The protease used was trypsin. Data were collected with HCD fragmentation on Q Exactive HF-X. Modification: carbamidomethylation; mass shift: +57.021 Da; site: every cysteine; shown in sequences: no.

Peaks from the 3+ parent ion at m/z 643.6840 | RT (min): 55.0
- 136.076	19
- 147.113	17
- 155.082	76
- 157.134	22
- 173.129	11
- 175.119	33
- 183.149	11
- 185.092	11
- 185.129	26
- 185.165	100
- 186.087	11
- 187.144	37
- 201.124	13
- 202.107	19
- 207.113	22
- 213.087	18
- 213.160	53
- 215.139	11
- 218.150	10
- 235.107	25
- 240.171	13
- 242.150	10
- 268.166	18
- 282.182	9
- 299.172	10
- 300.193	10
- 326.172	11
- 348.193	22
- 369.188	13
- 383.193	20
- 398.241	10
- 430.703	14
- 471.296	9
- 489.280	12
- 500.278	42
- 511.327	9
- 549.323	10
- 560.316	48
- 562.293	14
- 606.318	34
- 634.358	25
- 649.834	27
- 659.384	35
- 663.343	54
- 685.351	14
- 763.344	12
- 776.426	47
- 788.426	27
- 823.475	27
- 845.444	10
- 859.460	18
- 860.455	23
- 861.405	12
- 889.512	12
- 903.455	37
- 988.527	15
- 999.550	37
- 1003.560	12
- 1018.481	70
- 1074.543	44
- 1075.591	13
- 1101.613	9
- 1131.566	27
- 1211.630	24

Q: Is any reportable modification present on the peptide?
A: No, there is none to report.

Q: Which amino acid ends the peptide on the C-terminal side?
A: K, that is, lysine.

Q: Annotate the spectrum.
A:
| m/z | ion |
|---|---|
| 147.113 | y1+ |
| 218.150 | y2+ |
| 471.296 | y5+ |
| 999.550 | y10+ |
| 500.278 | y10++ |
| 1211.630 | y12+ |
| 606.318 | y12++ |
| 649.834 | y13++ |
| 685.351 | y14++ |
| 213.160 | b2+ |
| 300.193 | b3+ |
| 201.124 | y2-NH3+ |
| 282.182 | b3-H2O+ |
| 185.165 | a2+ |
| 268.166 | int. PVA |
| 348.193 | int. SFL |

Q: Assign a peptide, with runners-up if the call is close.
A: IVSFLASPDPSESKGPVAK (99%)

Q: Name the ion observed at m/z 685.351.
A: m/z 685.351 is identified as y14++, representing the last 14 residues (ASPDPSESKGPVAK), charge 2+.

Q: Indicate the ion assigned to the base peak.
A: Identity of m/z 185.165: a2+ - the first 2 residues (IV), charge 1+, minus CO.

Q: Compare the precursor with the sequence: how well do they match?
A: m/z (calc) = 643.6824; error = +2.4 ppm.

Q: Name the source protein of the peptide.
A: Similar to DEK oncogene (DNA binding) (Esi_0042_0039, D7G0W0), residues 103 to 121.